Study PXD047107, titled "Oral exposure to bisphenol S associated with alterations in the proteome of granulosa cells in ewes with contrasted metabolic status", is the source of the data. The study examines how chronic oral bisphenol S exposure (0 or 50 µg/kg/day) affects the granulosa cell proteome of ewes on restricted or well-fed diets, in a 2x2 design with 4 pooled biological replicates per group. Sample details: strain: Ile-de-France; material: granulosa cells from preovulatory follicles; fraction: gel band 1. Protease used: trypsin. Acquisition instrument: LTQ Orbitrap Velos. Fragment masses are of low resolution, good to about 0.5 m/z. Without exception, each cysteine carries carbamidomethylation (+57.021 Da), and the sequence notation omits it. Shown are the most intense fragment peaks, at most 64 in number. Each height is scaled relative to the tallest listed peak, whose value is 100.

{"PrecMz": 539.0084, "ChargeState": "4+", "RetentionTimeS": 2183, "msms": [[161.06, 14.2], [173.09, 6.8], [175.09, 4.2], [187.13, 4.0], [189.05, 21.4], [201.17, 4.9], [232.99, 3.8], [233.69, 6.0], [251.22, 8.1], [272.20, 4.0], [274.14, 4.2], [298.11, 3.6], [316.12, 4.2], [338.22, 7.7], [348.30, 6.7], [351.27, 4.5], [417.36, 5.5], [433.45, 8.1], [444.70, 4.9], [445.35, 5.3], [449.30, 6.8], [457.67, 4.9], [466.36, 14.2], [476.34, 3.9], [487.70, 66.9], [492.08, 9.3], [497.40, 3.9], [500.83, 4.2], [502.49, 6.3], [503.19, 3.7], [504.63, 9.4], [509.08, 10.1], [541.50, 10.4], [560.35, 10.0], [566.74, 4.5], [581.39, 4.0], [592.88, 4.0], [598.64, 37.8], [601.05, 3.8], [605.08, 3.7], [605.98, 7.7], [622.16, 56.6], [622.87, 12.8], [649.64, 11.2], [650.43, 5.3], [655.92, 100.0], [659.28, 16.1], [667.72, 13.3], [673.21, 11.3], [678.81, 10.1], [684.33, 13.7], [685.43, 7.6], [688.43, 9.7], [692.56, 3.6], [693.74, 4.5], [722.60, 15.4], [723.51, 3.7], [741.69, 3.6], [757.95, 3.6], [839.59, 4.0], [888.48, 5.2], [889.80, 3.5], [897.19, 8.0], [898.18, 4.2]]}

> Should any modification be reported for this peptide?
No modification to report.

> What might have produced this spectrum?
TSTADYASFKVTGENDKYR, 0.99

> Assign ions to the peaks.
{"161.06": "a2", "175.09": "y1", "189.05": "b2", "272.20": "b3-H2O", "338.22": "y2", "466.36": "y3", "492.08": "y8²⁺", "541.50": "y9²⁺", "560.35": "y14³⁺", "581.39": "y4", "598.64": "y15³⁺", "622.16": "y16³⁺", "655.92": "y17³⁺", "678.81": "y11²⁺", "722.60": "y12²⁺", "757.95": "y13²⁺", "839.59": "y14²⁺"}